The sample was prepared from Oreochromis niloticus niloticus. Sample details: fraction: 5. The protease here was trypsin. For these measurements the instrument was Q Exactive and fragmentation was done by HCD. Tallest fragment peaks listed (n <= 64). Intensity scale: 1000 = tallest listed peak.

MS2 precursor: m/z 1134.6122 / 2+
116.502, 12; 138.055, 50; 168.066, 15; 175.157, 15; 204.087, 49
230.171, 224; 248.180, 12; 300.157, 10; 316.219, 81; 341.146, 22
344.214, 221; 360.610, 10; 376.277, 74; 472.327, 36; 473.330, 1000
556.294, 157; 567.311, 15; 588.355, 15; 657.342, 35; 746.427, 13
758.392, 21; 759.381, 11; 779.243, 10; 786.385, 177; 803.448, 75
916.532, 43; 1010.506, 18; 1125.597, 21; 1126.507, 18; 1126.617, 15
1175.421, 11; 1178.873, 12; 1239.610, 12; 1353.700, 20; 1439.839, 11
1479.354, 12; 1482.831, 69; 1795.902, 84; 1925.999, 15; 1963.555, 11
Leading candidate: (+229.16)-NPDTEPGGELLLGGTDPK(+229.16) - 0.99
Mods: a TMT 6/10/11-plex tag on the N-terminus and a TMT 6/10/11-plex tag on K18
Chemical formula: C93[13C]8H164N22[15N]2O34
Share of listed intensity explained: 87%
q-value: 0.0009
Neutral mass: 2267.210 Da
Explained peaks: 376.277: y1+; 473.330: y2+; 588.355: y3+; 746.427: y5+; 803.448: y6+; 916.532: y7+; 1482.831: y13+; 344.214: b1+; 556.294: b3+; 657.342: b4+; 786.385: b5+; 1239.610: b10+; 1795.902: b16+; 316.219: a1+; 758.392: a5+; 1125.597: precursor-H2O++; 300.157: internal-GEL; 341.146: internal-EPGG; 567.311: internal-PGGELL; 230.171: cleaved tag